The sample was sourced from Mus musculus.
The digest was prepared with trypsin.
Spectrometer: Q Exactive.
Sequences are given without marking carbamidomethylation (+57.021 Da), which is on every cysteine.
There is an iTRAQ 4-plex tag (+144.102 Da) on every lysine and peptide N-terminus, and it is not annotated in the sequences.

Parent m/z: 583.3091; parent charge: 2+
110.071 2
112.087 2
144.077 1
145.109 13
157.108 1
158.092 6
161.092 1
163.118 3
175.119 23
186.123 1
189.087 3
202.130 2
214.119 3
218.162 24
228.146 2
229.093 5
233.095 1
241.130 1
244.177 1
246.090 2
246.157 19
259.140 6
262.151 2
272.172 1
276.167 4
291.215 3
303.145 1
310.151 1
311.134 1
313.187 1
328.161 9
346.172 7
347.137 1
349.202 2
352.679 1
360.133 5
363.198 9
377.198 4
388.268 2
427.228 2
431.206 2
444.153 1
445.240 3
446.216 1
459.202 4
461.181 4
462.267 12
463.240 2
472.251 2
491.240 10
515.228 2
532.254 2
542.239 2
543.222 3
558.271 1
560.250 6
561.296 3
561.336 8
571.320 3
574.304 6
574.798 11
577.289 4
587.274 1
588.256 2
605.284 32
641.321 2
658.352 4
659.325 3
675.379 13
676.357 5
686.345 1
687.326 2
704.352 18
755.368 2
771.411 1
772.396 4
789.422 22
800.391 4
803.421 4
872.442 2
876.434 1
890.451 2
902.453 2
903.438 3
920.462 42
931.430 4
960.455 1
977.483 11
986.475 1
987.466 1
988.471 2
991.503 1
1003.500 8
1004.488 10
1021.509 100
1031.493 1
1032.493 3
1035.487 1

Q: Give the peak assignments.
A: 175.119: y1; 276.167: y2; 363.198: y3; 462.267: y4; 561.336: y5; 675.379: y6; 789.422: y7; 920.462: y8; 246.157: b1; 377.198: b2; 491.240: b3; 605.284: b4; 704.352: b5; 803.421: b6; 890.451: b7; 991.503: b8; 157.108: y1-H2O; 158.092: y1-NH3; 259.140: y2-NH3; 346.172: y3-NH3; 445.240: y4-NH3; 658.352: y6-NH3; 771.411: y7-H2O; 772.396: y7-NH3; 902.453: y8-H2O; 903.438: y8-NH3; 587.274: b4-H2O; 588.256: b4-NH3; 686.345: b5-H2O; 687.326: b5-NH3; 872.442: b7-H2O; 218.162: a1; 349.202: a2; 577.289: a4; 676.357: a5; 574.304: precursor-H2O²⁺; 574.798: precursor-NH3²⁺; 161.092: int(ST-CO); 186.123: int(NV-CO); 189.087: int(ST); 214.119: int(NV); 229.093: int(NN); 246.090: int(MN); 313.187: int(NVV); 328.161: int(NNV); 360.133: int(MNN); 427.228: int(NNVV); 459.202: int(MNNV); 112.087: imm. R-NH3; 145.109: cleaved tag

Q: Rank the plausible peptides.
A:
- TMNNVVSTR - 99%

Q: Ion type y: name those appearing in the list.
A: y1, y2, y3, y4, y5, y6, y7 and y8.